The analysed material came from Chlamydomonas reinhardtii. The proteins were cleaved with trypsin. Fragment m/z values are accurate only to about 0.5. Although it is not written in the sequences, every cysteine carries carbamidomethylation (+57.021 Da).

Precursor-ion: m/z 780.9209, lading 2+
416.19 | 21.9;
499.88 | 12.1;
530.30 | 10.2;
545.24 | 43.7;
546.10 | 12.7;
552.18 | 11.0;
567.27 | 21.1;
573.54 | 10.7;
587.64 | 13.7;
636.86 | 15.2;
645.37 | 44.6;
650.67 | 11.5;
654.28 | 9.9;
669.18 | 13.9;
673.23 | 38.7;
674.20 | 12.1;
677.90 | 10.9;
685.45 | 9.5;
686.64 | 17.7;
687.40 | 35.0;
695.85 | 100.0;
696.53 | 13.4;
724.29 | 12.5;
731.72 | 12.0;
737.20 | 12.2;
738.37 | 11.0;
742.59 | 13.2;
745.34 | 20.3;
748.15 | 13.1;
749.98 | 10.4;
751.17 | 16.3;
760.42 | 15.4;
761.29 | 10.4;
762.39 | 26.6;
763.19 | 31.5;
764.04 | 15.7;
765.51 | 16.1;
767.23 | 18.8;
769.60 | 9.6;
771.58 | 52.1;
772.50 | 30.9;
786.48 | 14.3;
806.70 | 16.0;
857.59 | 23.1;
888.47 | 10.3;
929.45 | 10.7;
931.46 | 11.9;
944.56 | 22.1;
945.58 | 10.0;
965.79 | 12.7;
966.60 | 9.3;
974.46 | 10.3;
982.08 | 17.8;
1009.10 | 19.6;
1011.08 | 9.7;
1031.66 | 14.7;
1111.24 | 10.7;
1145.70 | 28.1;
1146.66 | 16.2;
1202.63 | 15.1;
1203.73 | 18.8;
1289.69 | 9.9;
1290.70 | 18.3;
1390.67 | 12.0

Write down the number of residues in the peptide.
The peptide is 15 residues long.

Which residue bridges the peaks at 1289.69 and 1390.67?
Taking the difference yields 100.98, in agreement with threonine (T), residue mass 101.05.

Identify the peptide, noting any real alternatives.
AVTSGNSSALKEQLR
Confidence in the match: 99%
Also possible: none in contention

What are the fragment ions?
  416.19 b5 or y3
  530.30 b6
  545.24 y4
  546.10 y4 M+1
  573.54 y10++ or b12++
  645.37 y12++
  673.23 y5
  674.20 y5 M+1
  695.85 y13++
  771.58 precursor-H2O++
  786.48 y6
  857.59 y7
  888.47 b10
  944.56 y8
  945.58 y8 M+1
  1031.66 y9
  1145.70 y10 or b12
  1202.63 y11
  1289.69 y12
  1390.67 y13

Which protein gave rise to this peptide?
Uncharacterized protein (CHLRE_06g278255v5, A0A2K3DPC8), residues 124 to 138.

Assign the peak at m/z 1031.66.
m/z 1031.66 is identified as y9, representing the last 9 residues (SSALKEQLR), charge 1+.